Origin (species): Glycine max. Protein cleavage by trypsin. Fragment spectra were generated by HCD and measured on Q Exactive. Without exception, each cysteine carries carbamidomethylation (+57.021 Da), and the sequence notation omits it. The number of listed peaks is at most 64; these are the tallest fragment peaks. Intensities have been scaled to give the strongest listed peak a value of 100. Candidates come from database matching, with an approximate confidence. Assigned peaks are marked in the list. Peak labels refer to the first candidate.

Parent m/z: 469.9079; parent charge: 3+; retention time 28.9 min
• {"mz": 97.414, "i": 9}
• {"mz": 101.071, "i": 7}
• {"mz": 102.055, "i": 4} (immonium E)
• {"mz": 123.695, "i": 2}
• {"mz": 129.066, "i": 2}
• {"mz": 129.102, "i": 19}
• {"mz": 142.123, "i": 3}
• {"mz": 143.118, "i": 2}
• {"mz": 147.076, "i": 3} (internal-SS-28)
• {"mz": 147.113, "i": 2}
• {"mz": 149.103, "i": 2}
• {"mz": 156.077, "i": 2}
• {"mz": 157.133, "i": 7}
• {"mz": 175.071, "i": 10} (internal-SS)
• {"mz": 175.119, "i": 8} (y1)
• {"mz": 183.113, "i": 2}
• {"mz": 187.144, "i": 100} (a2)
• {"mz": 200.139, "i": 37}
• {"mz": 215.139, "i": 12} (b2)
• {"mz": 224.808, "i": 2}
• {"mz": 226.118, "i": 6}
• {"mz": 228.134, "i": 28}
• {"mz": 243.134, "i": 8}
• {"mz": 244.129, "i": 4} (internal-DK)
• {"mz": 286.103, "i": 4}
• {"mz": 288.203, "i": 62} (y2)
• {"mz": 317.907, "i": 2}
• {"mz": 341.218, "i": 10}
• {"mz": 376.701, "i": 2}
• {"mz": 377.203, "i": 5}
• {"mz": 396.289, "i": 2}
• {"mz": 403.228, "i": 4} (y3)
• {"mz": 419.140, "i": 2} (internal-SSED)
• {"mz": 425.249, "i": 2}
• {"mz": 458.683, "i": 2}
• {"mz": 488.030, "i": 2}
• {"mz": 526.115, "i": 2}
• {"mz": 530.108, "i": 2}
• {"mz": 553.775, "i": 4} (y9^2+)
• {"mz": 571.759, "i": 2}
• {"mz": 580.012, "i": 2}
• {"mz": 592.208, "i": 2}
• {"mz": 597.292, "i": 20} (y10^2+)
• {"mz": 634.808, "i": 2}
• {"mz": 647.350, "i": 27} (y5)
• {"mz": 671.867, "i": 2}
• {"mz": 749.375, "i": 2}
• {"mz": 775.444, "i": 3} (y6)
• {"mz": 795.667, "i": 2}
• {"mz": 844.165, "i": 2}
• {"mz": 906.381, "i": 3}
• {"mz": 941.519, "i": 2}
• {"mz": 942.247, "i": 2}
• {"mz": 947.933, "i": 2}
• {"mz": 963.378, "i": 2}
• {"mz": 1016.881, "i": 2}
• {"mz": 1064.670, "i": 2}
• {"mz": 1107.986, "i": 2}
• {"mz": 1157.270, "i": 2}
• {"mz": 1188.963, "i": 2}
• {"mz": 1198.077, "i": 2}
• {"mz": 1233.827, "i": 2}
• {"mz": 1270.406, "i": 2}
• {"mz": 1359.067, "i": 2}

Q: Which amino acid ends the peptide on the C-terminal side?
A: Arginine (R).

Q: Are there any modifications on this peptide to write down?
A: Yes. On the peptide: deamidation on N10.

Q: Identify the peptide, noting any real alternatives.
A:
1. TISSEDKPFN(+0.98)LR [0.99]

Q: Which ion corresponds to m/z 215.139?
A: The peak at m/z 215.139 is the ion b2, which here means the first 2 residues (TI), charge 1+.

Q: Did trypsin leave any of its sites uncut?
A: Zero.

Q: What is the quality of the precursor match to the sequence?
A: The calculated value is m/z 469.9087, and the resulting error is -1.6 ppm.

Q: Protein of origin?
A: Beta-conglycinin alpha subunit 1 (CG-3, P0DO16), residues 398 to 409 (other genes whose proteins hold it: 11).